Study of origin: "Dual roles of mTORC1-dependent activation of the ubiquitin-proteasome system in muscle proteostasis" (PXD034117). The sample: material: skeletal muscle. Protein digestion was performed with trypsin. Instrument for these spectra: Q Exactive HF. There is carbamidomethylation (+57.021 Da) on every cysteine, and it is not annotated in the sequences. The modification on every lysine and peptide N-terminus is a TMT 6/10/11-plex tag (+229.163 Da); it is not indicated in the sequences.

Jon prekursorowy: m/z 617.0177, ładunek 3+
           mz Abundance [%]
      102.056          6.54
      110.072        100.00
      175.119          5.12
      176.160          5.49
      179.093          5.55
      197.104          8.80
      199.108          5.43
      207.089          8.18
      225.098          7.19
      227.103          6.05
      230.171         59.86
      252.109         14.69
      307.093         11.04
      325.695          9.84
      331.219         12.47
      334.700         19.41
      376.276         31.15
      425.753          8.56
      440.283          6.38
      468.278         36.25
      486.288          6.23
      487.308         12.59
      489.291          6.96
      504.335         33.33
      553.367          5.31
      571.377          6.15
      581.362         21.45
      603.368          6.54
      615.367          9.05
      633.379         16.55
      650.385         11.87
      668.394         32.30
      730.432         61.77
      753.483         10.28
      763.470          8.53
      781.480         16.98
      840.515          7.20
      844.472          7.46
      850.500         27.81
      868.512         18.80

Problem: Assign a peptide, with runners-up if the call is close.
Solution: THLSLSHNPEQK
P(correct): 99%
Alternative assignments: n/a

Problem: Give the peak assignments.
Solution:
- 376.276: y1
- 504.335: y2
- 633.379: y3
- 730.432: y4
- 844.472: y5
- 331.219: b1
- 468.278: b2
- 581.362: b3
- 668.394: b4
- 334.700: b4^2
- 781.480: b5
- 868.512: b6
- 487.308: y2-17
- 615.367: y3-18
- 650.385: b4-18
- 325.695: b4-18^2
- 763.470: b5-18
- 850.500: b6-18
- 425.753: b6-18^2
- 440.283: a2
- 553.367: a3
- 753.483: a5
- 840.515: a6
- 197.104: internal SH-28
- 199.108: internal PE-28
- 207.089: internal SH-18
- 225.098: internal SH
- 227.103: internal PE
- 252.109: internal HN
- 102.056: imm(E)
- 110.072: imm(H)
- 230.171: whole tag

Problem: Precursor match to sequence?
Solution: m/z (calc) = 617.0159; error = +2.9 ppm.

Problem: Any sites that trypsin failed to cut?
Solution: No missed cleavages.

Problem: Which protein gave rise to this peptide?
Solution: C-1-tetrahydrofolate synthase, cytoplasmic (Mthfd1, Q922D8), residues 867 to 878.

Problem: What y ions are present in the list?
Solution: y1, y2, y3, y4 and y5.